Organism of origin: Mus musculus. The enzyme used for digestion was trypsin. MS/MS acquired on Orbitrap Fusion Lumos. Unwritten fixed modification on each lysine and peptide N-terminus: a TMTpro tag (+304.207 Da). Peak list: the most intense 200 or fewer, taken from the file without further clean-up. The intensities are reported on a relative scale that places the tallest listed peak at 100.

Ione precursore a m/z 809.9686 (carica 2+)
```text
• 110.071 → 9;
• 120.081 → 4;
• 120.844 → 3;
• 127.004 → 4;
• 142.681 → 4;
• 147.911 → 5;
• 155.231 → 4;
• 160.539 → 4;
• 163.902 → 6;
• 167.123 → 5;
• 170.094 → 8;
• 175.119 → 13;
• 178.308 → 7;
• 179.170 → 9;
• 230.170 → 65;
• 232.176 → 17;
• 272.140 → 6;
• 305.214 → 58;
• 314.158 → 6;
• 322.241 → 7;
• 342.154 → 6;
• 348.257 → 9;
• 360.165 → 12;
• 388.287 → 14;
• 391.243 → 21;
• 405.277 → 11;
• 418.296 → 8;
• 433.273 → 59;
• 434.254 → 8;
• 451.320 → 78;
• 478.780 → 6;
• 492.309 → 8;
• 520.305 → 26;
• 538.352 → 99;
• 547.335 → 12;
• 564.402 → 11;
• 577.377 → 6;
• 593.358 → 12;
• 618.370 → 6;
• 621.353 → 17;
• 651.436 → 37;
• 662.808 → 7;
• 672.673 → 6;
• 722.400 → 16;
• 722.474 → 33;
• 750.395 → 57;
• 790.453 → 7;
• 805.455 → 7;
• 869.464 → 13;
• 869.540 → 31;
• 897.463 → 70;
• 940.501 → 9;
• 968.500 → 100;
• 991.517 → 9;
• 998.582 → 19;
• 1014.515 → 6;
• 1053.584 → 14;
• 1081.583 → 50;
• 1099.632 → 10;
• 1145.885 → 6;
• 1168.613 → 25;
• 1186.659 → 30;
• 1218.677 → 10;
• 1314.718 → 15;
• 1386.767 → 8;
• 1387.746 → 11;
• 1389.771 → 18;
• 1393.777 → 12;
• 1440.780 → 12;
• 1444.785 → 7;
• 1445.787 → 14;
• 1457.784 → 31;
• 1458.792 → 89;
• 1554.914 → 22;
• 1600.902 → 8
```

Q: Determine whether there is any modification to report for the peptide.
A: Modifications to report: none.

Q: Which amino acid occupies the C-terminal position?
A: It is lysine (K).

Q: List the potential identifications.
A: QSTEFAISK (confidence 0.99)

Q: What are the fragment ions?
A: 120.08 -> imm(F), 305.21 -> intact tag, 405.28 -> a1, 433.27 -> b1, 451.32 -> y1, 492.31 -> a2, 520.31 -> b2, 538.35 -> y2, 593.36 -> a3, 621.35 -> b3, 651.44 -> y3, 722.40 -> a4, 722.47 -> y4, 750.40 -> b4, 869.46 -> a5, 869.54 -> y5, 897.46 -> b5, 940.50 -> a6, 968.50 -> b6, 998.58 -> y6, 1053.58 -> a7, 1081.58 -> b7, 1099.63 -> y7, 1168.61 -> b8, 1186.66 -> y8

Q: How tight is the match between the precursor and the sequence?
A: Taking 809.9684 as the calculated m/z, the error equals +0.2 ppm.

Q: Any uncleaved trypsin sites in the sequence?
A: No, none.